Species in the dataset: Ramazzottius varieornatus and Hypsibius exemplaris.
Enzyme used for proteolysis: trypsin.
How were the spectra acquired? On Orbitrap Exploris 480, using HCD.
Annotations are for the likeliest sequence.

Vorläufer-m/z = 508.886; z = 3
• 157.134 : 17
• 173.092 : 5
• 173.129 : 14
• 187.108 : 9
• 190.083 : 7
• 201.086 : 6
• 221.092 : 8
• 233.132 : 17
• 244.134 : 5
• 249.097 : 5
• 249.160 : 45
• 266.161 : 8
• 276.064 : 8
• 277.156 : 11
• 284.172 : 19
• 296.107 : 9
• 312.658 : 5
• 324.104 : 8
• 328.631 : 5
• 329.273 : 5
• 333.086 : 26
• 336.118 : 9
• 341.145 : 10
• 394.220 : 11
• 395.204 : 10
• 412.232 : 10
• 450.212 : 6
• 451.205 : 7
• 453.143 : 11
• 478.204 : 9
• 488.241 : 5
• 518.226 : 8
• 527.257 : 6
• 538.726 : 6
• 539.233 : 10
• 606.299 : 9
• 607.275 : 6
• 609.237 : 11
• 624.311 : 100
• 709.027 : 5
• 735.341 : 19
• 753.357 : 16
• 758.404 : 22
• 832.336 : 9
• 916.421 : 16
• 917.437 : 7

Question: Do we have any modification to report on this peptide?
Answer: Yes; carbamidomethylation on C5.

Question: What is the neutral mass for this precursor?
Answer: It is 1523.636 Da, since (m/z − 1.00728) × 3 gives that value.

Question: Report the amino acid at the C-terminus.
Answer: Lysine (K)

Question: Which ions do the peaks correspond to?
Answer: 221.092 -> int(YG), 249.160 -> a2, 266.161 -> y2-H2O, 276.064 -> int(DC[Carbamidomethyl]), 277.156 -> b2, 284.172 -> y2, 296.107 -> int(C[Carbamidomethyl]Y-CO), 312.658 -> y5++, 324.104 -> int(C[Carbamidomethyl]Y), 333.086 -> int(GDC[Carbamidomethyl]), 336.118 -> int(YGD), 341.145 -> int(PDQ), 394.220 -> y3-H2O, 395.204 -> y3-NH3, 412.232 -> y3, 453.143 -> int(C[Carbamidomethyl]YE), 478.204 -> int(PDQH), 527.257 -> y4, 538.726 -> y8++, 606.299 -> y5-H2O, 607.275 -> y5-NH3, 609.237 -> b5, 624.311 -> y5, 735.341 -> y6-H2O, 753.357 -> y6, 916.421 -> y7

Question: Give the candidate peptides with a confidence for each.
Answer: LYGDC[Carbamidomethyl]YEPDQHK (prob. 99%)